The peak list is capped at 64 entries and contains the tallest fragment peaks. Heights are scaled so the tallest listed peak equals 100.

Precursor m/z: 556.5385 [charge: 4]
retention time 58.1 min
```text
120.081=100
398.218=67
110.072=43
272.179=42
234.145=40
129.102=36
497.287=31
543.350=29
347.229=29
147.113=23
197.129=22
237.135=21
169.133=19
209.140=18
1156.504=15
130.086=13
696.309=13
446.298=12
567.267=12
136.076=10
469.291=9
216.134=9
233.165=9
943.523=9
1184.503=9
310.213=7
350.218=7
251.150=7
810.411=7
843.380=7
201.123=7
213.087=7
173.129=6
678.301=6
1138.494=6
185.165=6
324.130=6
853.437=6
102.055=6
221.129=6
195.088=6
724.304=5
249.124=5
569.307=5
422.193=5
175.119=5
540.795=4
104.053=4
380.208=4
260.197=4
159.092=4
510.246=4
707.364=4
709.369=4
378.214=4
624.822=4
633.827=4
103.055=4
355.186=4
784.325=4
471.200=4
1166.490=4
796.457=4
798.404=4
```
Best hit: FLHVPDTFEGHFD[-18.0106]GVPVISK (very likely)
Elemental formula: C106H151N25O28
Protein: Inter-alpha-trypsin inhibitor heavy chain H2 (ITIH2, P19823)
Location: 223-242
Measured neutral mass: 2222.125 Da
Explained peaks: 147.11 y1; 234.15 y2; 347.23 y3; 446.30 y4; 543.35 y5; 272.18 y5²⁺; 796.46 y8; 943.52 y9; 540.80 y10²⁺; 569.31 y11²⁺; 633.83 y12²⁺; 707.36 y13²⁺; 398.22 b3; 497.29 b4; 709.37 b6; 355.19 b6²⁺; 810.41 b7; 129.10 y1-H2O; 130.09 y1-NH3; 216.13 y2-H2O; 624.82 y12-H2O²⁺; 380.21 b3-H2O; 233.17 a2; 469.29 a4; 169.13 internal-VP-CO; 173.13 internal-IS-CO; 195.09 internal-GH; 197.13 internal-VP; 201.12 internal-IS; 209.14 internal-HV-CO; 213.09 internal-PD; 221.13 internal-TF-CO; 237.14 internal-HV; 249.12 internal-TF; 251.15 internal-LH; 310.21 internal-PVI; 324.13 internal-EGH; 350.22 internal-LHV; 471.20 internal-FEGH; 102.06 imm(E); 110.07 imm(H); 120.08 imm(F)

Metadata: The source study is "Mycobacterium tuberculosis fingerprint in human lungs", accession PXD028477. The study covers Homo sapiens and Mycobacterium tuberculosis H37Rv. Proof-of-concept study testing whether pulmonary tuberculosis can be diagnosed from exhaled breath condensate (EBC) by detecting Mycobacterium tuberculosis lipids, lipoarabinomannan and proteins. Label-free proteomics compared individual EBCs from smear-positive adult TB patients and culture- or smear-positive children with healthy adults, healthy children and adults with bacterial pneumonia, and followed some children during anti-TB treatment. Sample details: material: exhaled breath condensate; extract: total protein, trypsin digest. Digestion was done with trypsin. MS/MS acquired on Q Exactive HF-X.